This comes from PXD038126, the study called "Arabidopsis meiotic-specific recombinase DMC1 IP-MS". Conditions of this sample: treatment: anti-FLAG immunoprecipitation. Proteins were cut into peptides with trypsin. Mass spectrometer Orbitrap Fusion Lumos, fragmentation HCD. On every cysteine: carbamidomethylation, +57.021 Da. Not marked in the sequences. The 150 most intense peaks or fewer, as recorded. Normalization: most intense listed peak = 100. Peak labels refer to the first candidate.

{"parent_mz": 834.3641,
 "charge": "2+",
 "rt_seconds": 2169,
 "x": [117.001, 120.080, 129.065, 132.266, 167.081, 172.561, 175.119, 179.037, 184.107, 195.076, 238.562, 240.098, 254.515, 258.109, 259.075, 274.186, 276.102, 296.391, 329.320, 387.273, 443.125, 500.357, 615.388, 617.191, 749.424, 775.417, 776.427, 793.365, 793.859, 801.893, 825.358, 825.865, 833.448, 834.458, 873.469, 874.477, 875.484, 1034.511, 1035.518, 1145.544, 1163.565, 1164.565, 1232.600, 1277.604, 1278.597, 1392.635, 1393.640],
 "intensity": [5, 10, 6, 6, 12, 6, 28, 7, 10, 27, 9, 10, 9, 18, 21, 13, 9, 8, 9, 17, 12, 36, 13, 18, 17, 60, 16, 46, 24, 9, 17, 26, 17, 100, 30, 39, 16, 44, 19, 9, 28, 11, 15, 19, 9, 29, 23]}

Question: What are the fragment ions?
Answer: y(1) +R 175.119, y(2) +V 274.186, y(3) +L 387.273, y(4) +L 500.357, y(5) +D 615.388, y(6) +C 775.417, y(7) +V 874.477, y(8) +C 1034.511, y(9) +E 1163.565, y(10) +N 1277.604, y(11) +D 1392.635, b(2) +QM(ox) 276.102, y(9)-H2O 1145.544, b(2)-NH3 259.075, b(5)-NH3 617.191, prec-H2O^2 825.358, prec-NH3^2 825.865, y(6) isotope 776.427, y(7) isotope 875.484, y(8) isotope 1035.518, y(9) isotope 1164.565, y(10) isotope 1278.597, y(11) isotope 1393.640

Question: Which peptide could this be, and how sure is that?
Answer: QM(ox)DNECVCDLLVR - 99%

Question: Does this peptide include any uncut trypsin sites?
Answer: No missed cleavages.

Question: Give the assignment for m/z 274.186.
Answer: m/z 274.186 is y(2): the last 2 residues (VR), charge 1+.

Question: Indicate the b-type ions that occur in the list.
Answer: b2.

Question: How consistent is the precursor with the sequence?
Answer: Against the calculated m/z of 834.3629, the error is +1.4 ppm.